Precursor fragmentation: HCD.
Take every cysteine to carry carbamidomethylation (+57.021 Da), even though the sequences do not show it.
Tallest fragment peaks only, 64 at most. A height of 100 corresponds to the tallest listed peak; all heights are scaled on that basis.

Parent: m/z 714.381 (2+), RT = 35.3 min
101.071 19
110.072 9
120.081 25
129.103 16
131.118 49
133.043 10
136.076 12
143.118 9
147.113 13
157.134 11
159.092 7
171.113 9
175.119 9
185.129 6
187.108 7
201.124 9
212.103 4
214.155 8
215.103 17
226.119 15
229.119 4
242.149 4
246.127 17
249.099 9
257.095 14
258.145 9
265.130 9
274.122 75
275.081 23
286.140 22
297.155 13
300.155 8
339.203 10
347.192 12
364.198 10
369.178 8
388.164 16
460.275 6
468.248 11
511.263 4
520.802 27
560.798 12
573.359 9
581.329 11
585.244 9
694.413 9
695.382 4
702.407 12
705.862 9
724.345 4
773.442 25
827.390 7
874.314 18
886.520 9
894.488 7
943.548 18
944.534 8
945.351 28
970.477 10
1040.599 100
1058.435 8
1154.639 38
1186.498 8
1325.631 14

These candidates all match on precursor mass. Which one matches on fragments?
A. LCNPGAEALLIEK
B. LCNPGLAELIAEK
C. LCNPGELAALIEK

Option B, LCNPGLAELIAEK. In terms of matched b and y ions, the counts are 8 for A, 13 for B and 9 for C.

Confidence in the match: very high, 99%
Ions assigned: y1-H2O+ = 129.103, imm(C(cam)) = 133.043, internal GL-CO = 143.118, y1+ = 147.113, internal LA-CO = 157.134, internal GL = 171.113, internal LA = 185.129, internal NP = 212.103, internal GLA = 242.149, a2+ = 246.127, y2-H2O+ = 258.145, b2+ = 274.122, internal CN = 275.081, internal PGLA = 339.203, y3+ = 347.192, b3+ = 388.164, y4+ = 460.275, internal PGLAE = 468.248, y10++ = 520.802, y5+ = 573.359, internal PGLAEL = 581.329, y6+ = 702.407, precursor-NH3++ = 705.862, y7+ = 773.442, y8+ = 886.520, y9+ = 943.548, y10+ = 1040.599, y11+ = 1154.639